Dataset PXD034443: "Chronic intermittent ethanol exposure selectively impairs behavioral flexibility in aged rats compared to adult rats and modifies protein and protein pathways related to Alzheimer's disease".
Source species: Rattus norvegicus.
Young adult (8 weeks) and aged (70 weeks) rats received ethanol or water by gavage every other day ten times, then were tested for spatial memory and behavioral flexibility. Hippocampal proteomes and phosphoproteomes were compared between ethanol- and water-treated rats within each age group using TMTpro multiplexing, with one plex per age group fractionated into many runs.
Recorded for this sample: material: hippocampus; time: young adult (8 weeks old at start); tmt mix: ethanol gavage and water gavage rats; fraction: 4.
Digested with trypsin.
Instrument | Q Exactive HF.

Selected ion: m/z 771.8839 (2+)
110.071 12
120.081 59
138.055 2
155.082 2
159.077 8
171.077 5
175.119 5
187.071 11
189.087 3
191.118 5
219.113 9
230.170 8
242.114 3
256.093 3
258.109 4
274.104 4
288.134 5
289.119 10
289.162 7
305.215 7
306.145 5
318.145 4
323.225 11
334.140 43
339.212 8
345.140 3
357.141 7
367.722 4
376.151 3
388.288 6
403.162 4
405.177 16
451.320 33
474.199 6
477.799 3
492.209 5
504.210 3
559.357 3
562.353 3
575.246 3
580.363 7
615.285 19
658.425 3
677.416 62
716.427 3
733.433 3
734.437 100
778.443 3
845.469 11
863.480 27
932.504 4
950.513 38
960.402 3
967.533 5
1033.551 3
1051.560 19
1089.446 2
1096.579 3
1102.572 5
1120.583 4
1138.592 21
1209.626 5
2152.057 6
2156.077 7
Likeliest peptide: DAFASTSEGPEK(+304.21) (99%)
Formula: C60[13C]7H104N14[15N]2O25; Error: -0.1 ppm; Backbone bonds with an ion: 10 of 11; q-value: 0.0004; Protein: Family with sequence similarity 169, member A (Fam169a, A0A8I6G2A6); Position in protein: 311-322; Species: Rattus norvegicus; Neutral mass: 1541.753 Da
Fragment assignments: 120.081 Imm-F | 155.082 int(GP) | 159.077 a_2 | 171.077 int(ST-H2O) | 187.071 b_2 | 189.087 int(ST) | 191.118 int(AF-CO) | 219.113 int(AF) | 256.093 int(SEG-H2O) | 274.104 int(SEG) | 305.215 cleaved tag | 306.145 a_3 | 334.140 b_3 | 405.177 b_4 | 451.320 y_1 | 474.199 b_5-H2O | 492.209 b_5 | 562.353 y_2-H2O | 575.246 b_6-H2O | 580.363 y_2 | 677.416 y_3 | 716.427 y_4-H2O | 734.437 y_4 | 845.469 y_5-H2O | 863.480 y_5 | 932.504 y_6-H2O | 950.513 y_6 | 1033.551 y_7-H2O | 1051.560 y_7 | 1120.583 y_8-H2O | 1138.592 y_8 | 1209.626 y_9